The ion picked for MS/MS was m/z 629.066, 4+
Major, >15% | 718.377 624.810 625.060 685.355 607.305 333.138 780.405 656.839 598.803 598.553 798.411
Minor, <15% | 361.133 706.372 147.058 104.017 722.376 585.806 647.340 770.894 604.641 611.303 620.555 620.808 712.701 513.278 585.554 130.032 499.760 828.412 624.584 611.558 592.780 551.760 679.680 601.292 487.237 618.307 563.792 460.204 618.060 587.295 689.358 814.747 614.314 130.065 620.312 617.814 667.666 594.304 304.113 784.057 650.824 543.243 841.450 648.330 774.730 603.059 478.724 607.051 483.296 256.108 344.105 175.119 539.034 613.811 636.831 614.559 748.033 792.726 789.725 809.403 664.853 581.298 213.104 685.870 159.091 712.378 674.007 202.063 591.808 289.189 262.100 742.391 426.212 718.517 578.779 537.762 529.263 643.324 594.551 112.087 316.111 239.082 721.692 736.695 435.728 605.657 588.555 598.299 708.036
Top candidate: C[+71.0371]WVNKRDEVVSQQNSRPSGPR, 85%
Intensity explained: 70% | Backbone bonds with an ion: 16 of 20 | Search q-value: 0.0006 | Protein: Small ribosomal subunit protein uS3 (rpsC, B2UMT3) | Residues: 202-222 | Measured neutral mass: 2512.235 Da | Residues whose order the peaks leave open: N14-R16, P17-G19
Annotation: 175.12 -> y1, 513.28 -> y5, 435.73 -> y8++, 499.76 -> y9++, 563.79 -> y10++, 607.31 -> y11++, 656.84 -> y12++, 706.37 -> y13++, 770.89 -> y14++, 828.41 -> y15++, 604.64 -> y16+++, 647.34 -> y17+++, 685.36 -> y18+++, 718.38 -> y19+++, 539.03 -> y19++++, 780.41 -> y20+++, 585.55 -> y20++++, 361.13 -> b2, 460.20 -> b3, 487.24 -> b7++, 551.76 -> b8++, 601.29 -> b9++, 650.82 -> b10++, 667.67 -> b16+++, 748.03 -> b19+++, 598.30 -> y11-H2O++, 648.33 -> y12-NH3++, 478.72 -> b7-NH3++, 543.24 -> b8-NH3++, 592.78 -> b9-NH3++, 147.06 -> a1, 333.14 -> a2, 624.81 -> p-NH3++++, 112.09 -> immonium R-NH3, 159.09 -> immonium W, 585.81 -> y20++++ isotope, 625.06 -> p-NH3++++ isotope

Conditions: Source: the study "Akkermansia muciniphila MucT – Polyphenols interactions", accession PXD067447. Sample source (organism): Akkermansia muciniphila ATCC BAA-835. Recorded for this sample: strain: MucT (ATCC BAA-835); material: cells; medium: basal medium; treatment: vehicle control; time: 21 h. Proteolytic enzyme: trypsin. MS instrument: Orbitrap Exploris 480 | fragmentation: HCD.